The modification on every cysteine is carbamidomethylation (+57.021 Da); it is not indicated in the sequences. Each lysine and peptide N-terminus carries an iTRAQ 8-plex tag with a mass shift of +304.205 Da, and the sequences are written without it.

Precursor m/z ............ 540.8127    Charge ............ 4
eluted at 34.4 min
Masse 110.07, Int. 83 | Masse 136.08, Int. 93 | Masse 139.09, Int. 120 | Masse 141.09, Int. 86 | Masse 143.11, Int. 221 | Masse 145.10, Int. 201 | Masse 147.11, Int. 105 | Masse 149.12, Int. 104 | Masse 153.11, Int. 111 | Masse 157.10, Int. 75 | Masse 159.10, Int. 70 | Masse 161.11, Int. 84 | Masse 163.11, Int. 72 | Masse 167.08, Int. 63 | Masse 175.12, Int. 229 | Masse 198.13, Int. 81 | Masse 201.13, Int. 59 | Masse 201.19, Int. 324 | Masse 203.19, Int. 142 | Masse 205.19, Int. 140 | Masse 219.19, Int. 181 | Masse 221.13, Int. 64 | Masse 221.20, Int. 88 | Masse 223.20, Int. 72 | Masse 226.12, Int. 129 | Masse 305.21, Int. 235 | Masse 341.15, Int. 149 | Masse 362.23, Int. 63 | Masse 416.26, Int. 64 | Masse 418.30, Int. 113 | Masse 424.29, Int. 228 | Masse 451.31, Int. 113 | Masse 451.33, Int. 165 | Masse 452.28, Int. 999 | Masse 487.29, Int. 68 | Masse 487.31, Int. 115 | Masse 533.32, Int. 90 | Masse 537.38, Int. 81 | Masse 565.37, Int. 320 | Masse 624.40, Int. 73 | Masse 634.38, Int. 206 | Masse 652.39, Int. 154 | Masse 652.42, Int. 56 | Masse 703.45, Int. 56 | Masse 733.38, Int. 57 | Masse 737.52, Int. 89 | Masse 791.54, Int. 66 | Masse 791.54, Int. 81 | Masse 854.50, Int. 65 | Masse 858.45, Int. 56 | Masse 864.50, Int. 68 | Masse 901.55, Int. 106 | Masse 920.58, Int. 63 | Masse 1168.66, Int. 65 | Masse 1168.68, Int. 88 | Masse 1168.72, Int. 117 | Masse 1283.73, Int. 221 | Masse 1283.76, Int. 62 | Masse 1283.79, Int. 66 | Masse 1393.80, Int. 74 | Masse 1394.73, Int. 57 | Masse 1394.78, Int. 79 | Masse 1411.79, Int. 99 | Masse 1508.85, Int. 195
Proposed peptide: FLSPQDTFEALKR
Match confidence: near certain
Modifications: only the fixed ones
Theoretical neutral mass: 2159.2200 Da
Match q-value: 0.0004
Species: Felis catus
Neutral mass: 2159.222 Da
Peaks accounted for: {"y1": 175.12, "y4": 791.54, "y5": 920.58, "y7": 1168.68, "y8": 1283.73, "y9": 1411.79, "y10": 1508.85, "b1": 452.28, "b2": 565.37, "b3": 652.39, "y9-H2O": 1393.80, "y9-NH3": 1394.78, "b3-H2O": 634.38, "a1": 424.29, "a2": 537.38, "a3": 624.40, "PQD internal": 341.15, "whole tag": 305.21}

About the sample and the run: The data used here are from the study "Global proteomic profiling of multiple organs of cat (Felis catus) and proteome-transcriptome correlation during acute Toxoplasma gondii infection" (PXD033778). The sample material stems from Felis catus. Sample details: time: 7 days post-infection. Proteins were cut into peptides with trypsin. Instrument: TripleTOF 5600.